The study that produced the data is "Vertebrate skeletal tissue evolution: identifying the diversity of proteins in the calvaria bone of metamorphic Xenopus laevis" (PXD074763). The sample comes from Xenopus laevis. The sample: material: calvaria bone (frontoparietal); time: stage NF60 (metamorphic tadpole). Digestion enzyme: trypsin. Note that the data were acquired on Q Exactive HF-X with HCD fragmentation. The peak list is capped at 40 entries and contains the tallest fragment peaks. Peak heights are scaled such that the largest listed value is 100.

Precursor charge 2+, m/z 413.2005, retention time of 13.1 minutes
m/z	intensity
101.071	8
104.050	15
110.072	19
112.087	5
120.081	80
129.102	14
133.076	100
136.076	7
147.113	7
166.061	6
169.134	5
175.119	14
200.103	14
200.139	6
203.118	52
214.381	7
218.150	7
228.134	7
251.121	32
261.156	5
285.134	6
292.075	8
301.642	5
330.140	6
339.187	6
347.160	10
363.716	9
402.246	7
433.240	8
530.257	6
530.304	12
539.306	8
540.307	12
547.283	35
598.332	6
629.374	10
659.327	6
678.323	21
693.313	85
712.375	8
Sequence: FMNSQAK
Probability correct: 0.99
Alternatives: none
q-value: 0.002; Cleavage: one end was not made by the enzyme; Order not fixed by the main ion series: S4-Q5
Peak annotations: 120.081 (imm. F), 547.283 (y(5)), 251.121 (a(2)), 678.323 (y(6)), 129.102 (y(1)-H2O), 101.071 (imm. Q), 433.240 (y(4)), 218.150 (y(2)), 147.113 (y(1)), 530.257 (y(5)-NH3), 330.140 (int(NSQ)), 200.139 (y(2)-H2O)